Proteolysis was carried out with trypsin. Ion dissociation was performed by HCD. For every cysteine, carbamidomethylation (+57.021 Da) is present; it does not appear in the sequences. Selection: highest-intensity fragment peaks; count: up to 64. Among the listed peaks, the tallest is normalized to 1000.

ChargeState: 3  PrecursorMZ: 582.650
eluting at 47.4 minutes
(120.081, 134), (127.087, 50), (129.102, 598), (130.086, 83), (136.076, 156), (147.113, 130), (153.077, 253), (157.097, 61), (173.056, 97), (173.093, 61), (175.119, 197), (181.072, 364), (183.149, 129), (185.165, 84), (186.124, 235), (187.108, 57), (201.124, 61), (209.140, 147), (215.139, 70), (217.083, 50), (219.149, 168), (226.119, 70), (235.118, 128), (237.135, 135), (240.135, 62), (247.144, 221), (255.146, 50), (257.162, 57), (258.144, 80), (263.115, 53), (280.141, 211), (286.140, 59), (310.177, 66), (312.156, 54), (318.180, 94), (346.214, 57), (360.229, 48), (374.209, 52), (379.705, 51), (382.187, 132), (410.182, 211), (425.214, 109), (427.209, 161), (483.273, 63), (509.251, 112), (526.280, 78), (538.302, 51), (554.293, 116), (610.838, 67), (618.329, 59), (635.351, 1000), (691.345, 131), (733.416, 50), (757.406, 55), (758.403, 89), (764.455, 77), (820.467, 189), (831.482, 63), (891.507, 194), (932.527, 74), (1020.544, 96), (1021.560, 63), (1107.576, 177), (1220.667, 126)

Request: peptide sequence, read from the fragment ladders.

The precursor appears at m/z 582.650 with charge 3+; its neutral mass is 1744.928 Da.

The y series is read from the C-terminus and starts from water plus a proton (19.018):
y1 175.119: +156.101 = R
y3 425.214: +250.095 = tentatively S + Y, order unknown
y4 538.302: +113.088 = L/I
y5 635.351: +97.049 = P
y7 820.467: +185.116 = tentatively G + K, order unknown
y8 891.507: +71.040 = A
y9 1020.544: +129.037 = E
y10 1107.576: +87.032 = S
y11 1220.667: +113.091 = L/I
Step from the last y ion to MH+: 525.27 = a stretch of undetermined residues

b series, read from the N-terminus, beginning at a proton (1.007):
b1 181.072: +180.065 = H with the terminal +43.01
b2 280.141: +99.069 = V
b3 427.209: +147.068 = F
b4 526.280: +99.071 = V

Result: [Carbamyl]-HVFVLSEA[185.116 Da]PL[250.095 Da]R, incomplete where a mass is shown. Read L as L or I.

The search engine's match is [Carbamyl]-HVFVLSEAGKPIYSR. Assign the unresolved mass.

GK accounts for the 185.116 gap (calc. 185.116).
YS accounts for the 250.095 gap (calc. 250.095).
Whole peptide: calculated 1744.926 Da, measured 1744.928.

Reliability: 99%
Fragment assignments:
635.351	y5
181.072	b1
153.077	a1
186.124	int GK
247.144	int VF
280.141	b2
175.119	y1
891.507	y8
820.467	y7
1107.576	y10
219.149	int VF-CO
427.209	b3
136.076	imm Y
120.081	imm F
1220.667	y11
554.293	y10^2+
425.214	y3
1020.544	y9
318.180	y5^2+
526.280	b4
610.838	y11^2+
201.124	int LS
618.329	y5-NH3
346.214	int VFV
257.162	int AGK
374.209	int PIY
538.302	y4
217.083	int SE
360.229	int FVL